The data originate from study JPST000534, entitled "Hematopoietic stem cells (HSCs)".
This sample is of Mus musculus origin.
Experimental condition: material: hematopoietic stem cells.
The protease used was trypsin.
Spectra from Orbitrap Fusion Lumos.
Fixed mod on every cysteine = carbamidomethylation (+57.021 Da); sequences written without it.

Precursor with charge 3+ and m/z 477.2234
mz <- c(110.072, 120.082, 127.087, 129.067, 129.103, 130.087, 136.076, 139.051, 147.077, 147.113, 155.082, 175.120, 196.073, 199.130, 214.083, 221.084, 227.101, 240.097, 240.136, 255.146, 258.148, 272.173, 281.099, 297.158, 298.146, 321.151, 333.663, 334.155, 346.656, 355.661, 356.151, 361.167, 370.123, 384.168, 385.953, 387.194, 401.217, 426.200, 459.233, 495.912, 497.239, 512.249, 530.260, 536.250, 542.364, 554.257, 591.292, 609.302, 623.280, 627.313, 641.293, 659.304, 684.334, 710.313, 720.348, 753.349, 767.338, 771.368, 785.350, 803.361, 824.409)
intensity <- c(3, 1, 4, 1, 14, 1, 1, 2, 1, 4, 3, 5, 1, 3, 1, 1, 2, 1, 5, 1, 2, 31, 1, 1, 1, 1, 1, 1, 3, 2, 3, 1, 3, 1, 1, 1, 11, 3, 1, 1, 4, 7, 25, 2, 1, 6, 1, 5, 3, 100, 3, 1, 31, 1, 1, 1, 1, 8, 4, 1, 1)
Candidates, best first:
1) EKEGAGSSGPEEPR (99%)
PTMs: none
Monoisotopic mass: 1428.6481 Da
Precursor error: +0.2 ppm
Bonds covered: 9 of 13
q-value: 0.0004
From protein: Bridging integrator 2 (Bin2, D3Z6Q9)
Residues: 457-470
Taxon: Mus musculus
Order taken from the database: E1-K2, G4-S7
Peak assignments: y1 at 175.12; y2 at 272.17; y3 at 401.22; y4 at 530.26; y5 at 627.31; y6 at 684.33; y7 at 771.37; b2 at 258.15; b3 at 387.19; b7 at 659.30; b9 at 803.36; y2-NH3 at 255.15; y4-H2O at 512.25; y5-H2O at 609.30; y6-H2O++ at 333.66; y6-NH3++ at 334.16; b2-H2O at 240.14; b4-H2O at 426.20; b5-H2O at 497.24; b6-H2O at 554.26; b7-H2O at 641.29; b7-H2O++ at 321.15; b9-H2O at 785.35; internal GP-CO at 127.09; internal GA at 129.07; internal GP at 155.08